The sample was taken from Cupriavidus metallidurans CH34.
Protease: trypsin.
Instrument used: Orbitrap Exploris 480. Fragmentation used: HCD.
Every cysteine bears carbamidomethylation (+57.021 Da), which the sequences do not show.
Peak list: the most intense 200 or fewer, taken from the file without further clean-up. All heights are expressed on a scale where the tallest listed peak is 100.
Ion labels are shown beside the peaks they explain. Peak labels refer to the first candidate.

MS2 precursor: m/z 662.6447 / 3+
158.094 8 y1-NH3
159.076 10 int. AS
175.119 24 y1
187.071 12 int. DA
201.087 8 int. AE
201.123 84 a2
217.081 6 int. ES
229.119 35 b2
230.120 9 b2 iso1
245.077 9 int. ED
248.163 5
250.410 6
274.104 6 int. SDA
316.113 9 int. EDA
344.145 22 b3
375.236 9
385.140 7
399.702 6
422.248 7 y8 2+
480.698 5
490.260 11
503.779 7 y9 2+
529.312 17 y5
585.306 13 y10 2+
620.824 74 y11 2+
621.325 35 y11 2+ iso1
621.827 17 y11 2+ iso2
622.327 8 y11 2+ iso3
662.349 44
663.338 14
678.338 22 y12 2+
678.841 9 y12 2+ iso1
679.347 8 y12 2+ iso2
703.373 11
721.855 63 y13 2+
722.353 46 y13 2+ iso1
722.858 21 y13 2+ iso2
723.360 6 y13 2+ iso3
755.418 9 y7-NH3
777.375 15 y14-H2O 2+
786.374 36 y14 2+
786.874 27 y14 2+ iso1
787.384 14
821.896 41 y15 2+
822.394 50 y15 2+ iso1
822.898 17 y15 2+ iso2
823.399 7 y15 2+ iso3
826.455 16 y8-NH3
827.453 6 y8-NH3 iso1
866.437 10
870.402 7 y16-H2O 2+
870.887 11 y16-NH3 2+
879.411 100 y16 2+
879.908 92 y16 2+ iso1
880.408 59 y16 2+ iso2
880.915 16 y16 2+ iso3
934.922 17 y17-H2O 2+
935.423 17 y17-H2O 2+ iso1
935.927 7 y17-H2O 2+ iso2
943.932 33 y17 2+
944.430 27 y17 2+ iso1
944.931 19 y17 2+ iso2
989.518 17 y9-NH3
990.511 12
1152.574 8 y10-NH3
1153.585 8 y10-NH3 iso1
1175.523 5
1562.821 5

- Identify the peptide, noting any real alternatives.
  VEDAESDAYYASRPLGSR [almost certain]

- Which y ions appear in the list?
  y1, y5, y8, y9, y10, y11, y12, y13, y14, y15, y16 and y17.

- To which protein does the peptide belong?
  Pyridoxine/pyridoxamine 5'-phosphate oxidase (pdxH, Q1LK07), residues 115 to 132.

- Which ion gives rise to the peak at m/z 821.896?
  The signal at m/z 821.896 is annotated y15 2+: the last 15 residues (AESDAYYASRPLGSR), charge 2+.